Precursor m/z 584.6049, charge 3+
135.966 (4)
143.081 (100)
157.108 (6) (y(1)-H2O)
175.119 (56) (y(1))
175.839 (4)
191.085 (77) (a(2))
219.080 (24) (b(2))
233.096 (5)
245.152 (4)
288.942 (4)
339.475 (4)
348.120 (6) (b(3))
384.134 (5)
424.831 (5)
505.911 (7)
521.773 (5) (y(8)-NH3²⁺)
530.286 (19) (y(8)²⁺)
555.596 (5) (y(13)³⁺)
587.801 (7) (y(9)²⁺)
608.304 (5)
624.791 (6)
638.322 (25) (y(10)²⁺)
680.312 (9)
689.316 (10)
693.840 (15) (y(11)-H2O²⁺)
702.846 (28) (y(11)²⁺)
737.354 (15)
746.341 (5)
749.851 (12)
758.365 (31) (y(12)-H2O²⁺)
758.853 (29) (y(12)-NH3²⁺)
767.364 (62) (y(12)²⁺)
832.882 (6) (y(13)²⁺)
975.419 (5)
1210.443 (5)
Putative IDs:
#1 SMEETDNEREISRR - 99%
Calculated monoisotopic mass: 1750.7904 Da | Error: +1.4 ppm | Explained intensity: 65% | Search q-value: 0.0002 | Precursor neutral mass: 1750.793 Da | Order not shown by the fragments: N7-R13

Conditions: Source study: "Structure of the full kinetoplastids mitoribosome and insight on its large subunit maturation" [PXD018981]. Organisms in this study: Leishmania tarentolae and Trypanosoma cruzi cruzi. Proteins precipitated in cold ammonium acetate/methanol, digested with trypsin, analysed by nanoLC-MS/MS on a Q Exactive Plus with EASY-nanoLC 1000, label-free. Digestion enzyme: trypsin.